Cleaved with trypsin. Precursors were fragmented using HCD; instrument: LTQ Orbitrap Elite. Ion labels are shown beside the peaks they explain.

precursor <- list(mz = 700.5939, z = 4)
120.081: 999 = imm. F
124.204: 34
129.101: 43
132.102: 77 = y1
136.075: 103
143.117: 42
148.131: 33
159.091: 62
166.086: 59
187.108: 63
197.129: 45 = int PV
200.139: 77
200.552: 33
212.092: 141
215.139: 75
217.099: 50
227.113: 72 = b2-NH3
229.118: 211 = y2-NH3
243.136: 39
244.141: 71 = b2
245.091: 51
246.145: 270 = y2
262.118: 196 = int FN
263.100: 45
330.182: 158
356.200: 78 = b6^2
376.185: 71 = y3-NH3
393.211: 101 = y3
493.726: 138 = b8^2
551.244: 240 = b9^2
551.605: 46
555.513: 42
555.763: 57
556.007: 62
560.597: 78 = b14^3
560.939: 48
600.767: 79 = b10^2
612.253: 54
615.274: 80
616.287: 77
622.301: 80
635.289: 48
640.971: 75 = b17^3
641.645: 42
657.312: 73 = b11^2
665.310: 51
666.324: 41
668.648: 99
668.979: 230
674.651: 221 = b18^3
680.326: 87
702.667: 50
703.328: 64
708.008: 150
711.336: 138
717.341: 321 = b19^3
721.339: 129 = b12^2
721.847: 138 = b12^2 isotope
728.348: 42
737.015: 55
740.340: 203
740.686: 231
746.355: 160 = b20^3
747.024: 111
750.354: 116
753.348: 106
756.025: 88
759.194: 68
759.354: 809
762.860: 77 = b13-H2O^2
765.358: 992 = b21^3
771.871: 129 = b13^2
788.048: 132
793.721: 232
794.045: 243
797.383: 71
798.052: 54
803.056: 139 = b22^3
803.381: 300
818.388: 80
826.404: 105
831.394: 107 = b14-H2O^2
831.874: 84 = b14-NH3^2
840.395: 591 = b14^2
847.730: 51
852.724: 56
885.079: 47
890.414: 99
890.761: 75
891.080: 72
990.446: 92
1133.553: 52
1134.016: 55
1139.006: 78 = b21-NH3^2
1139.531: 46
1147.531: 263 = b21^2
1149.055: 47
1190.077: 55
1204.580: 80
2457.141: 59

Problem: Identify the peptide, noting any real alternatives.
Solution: SRPVRDC[+57.0215]DDVLQTHPSGTQSGIFNI
Probability correct: 0.99
Other candidates: none in contention

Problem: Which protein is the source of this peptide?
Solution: Fibrinogen alpha chain (FGA, P02671), residues 626 to 650.